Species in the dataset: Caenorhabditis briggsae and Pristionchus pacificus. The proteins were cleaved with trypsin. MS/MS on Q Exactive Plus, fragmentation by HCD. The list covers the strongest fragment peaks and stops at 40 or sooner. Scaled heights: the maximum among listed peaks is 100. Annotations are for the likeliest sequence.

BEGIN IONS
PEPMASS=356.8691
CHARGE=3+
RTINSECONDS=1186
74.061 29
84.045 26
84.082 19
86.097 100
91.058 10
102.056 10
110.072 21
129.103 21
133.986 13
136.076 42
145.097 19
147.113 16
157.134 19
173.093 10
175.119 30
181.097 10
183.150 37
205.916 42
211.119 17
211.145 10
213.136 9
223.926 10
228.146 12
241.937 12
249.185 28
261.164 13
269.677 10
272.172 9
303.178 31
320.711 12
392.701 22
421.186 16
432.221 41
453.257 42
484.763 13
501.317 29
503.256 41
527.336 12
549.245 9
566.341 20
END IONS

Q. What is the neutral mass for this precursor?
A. Taking the proton mass 1.00728 off the m/z and then multiplying by 3 gives 1067.585 Da.

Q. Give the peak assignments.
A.
175.119,y1 +R
303.178,y2 +Q
432.221,y3 +E
503.256,y4 +A
228.146,b2 +AR
453.257,b4 +PQ
566.341,b5 +L
211.119,b2-17
84.045,imm(E-18)
86.097,imm(L/I)
102.056,imm(E)

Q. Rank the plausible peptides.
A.
- ARPQLAEQR - 0.99

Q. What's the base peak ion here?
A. m/z 86.097 = imm(L/I); the immonium ion of leucine or isoleucine.

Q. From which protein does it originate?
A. Mrps-30 (WBGene00096947, A0A2A6B821, Pristionchus pacificus), residues 222 to 230.

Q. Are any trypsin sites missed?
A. None.

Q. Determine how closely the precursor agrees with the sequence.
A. The m/z should be 356.8685 in theory, so the error is +1.8 ppm.